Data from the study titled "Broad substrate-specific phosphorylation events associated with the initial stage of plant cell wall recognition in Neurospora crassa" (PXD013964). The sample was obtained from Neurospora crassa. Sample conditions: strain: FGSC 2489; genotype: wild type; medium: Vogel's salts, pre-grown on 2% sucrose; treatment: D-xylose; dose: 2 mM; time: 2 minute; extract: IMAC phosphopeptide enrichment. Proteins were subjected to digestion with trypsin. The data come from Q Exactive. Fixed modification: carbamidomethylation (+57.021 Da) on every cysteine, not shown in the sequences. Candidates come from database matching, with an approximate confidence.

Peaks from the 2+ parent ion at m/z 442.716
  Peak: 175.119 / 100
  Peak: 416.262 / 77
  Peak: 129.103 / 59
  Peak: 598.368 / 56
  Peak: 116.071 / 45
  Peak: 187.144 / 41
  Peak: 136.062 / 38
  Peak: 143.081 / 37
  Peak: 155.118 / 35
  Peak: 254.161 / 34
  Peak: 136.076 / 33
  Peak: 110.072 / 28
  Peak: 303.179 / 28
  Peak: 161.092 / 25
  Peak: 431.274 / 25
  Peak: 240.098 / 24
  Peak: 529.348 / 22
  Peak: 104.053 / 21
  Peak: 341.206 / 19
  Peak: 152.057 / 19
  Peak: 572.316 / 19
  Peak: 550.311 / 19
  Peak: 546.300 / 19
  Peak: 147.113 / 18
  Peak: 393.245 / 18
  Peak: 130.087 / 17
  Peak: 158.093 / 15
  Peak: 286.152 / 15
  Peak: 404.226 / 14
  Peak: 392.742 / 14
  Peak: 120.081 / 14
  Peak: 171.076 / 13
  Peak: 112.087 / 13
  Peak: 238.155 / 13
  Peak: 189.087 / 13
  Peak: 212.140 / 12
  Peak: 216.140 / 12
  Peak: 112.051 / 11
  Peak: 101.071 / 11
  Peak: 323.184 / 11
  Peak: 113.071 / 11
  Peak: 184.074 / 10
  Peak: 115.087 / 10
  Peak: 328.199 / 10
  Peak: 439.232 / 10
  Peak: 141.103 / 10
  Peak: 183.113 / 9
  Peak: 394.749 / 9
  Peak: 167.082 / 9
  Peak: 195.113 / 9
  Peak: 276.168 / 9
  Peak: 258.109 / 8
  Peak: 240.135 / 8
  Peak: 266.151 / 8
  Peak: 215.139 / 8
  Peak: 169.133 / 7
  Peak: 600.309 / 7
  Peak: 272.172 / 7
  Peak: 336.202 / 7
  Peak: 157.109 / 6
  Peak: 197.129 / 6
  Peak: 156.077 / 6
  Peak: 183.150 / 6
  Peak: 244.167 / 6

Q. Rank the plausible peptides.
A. STS(ph)IIQR [probable, 95%]

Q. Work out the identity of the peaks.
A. 101.071 = imm Q | 112.087 = imm R-NH3 | 157.109 = y1-H2O | 158.093 = y1-NH3 | 161.092 = a2 | 171.076 = b2-H2O | 175.119 = y1 | 189.087 = b2 | 258.109 = b3-H3PO4 | 286.152 = y2-NH3 | 303.179 = y2 | 416.262 = y3 | 529.348 = y4 | 598.368 = y5-H3PO4

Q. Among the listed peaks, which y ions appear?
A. y1, y2, y3 and y4.

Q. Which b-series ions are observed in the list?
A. b2.